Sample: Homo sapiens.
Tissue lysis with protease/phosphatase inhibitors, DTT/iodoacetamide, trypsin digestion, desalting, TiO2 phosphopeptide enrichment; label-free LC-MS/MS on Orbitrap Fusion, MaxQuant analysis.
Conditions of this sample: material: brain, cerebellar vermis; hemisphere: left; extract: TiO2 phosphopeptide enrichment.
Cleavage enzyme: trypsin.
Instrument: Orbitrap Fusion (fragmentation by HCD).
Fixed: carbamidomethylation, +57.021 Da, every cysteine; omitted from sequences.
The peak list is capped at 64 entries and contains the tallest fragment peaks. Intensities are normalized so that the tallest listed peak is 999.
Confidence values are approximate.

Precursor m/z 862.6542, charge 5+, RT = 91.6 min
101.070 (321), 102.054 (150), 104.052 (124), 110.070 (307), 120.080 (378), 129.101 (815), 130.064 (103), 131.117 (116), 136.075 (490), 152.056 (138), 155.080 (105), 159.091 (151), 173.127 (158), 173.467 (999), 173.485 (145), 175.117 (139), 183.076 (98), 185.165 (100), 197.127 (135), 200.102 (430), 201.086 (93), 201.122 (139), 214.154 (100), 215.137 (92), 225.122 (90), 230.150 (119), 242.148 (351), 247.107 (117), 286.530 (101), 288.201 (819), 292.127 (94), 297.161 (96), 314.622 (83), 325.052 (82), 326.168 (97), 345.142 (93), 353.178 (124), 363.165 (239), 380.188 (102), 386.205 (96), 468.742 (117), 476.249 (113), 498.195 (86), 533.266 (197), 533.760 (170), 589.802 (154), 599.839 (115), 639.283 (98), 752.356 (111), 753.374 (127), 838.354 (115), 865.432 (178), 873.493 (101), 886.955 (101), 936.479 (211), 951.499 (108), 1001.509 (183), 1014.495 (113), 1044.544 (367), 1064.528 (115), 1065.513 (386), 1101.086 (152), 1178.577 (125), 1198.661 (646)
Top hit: KVHEEEIAELQAQIQYAQISVEMDVTKPDLSAALKDIR 90%
Mods: none
Calculated mass: 4308.2312 Da
Bonds covered: 13 of 37
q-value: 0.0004
Source protein: Neurofilament light polypeptide (NEFL, P07196)
Location: 225-262
Taxon: Homo sapiens
Order not fixed by the main ion series: K1-E6, Q11-Q13, I14-Q18, S20-V21, E22-K27, P28-L30, S31-D36
Labelled peaks: 101.070 = imm(Q), 102.054 = imm(E), 104.052 = imm(M), 110.070 = imm(H), 136.075 = imm(Y), 175.117 = y1, 288.201 = y2, 326.168 = int PDL, 363.165 = int QYA, 386.205 = y3-NH3, 468.742 = b8^2+, 476.249 = b4-H2O, 533.266 = b9^2+, 589.802 = b10^2+, 599.839 = y11^2+, 752.356 = b6, 753.374 = b13^2+, 865.432 = b7, 873.493 = y8, 936.479 = b8, 951.499 = y17^2+, 1044.544 = y19^2+, 1065.513 = b9, 1101.086 = y20^2+, 1178.577 = b10, 1198.661 = y11